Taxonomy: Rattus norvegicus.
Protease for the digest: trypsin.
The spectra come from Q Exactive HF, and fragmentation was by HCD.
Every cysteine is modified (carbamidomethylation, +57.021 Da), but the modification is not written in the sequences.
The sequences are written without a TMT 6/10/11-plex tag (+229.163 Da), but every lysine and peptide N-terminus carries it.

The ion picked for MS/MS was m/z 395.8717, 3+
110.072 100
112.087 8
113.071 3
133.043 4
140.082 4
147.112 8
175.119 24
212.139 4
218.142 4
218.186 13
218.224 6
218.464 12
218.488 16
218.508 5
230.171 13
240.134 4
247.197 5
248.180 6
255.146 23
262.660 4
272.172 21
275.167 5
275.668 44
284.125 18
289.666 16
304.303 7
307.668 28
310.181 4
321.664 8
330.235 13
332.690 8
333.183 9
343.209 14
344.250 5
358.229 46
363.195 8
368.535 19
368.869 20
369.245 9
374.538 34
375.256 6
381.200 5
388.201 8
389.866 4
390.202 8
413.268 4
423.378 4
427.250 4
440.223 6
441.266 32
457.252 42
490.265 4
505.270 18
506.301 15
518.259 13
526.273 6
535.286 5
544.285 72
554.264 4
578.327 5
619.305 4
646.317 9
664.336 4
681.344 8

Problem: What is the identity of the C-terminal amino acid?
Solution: Arginine, R.

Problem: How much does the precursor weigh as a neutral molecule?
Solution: The m/z less the proton mass (1.00728), all multiplied by 3, is 1184.593 Da.

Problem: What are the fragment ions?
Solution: 175.119 y1, 272.172 y2, 343.209 y3, 457.252 y4, 544.285 y5, 681.344 y6, 358.229 b1, 505.270 b2, 321.664 b3^2+, 255.146 y2-17, 440.223 y4-17, 526.273 y5-18, 441.266 b2-64, 578.327 b3-64, 330.235 a1, 374.538 p-64^3+, 389.866 p-18^3+, 110.072 immonium H, 112.087 immonium R-17, 230.171 whole tag

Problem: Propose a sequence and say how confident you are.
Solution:
1. QM[Oxidation]HSNAPR	99%

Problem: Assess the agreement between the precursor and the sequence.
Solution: The deviation from the calculated m/z of 395.8714 is +0.8 ppm.

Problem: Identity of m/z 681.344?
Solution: m/z 681.344 is labelled y6, which refers to the last 6 residues (HSNAPR), charge 1+.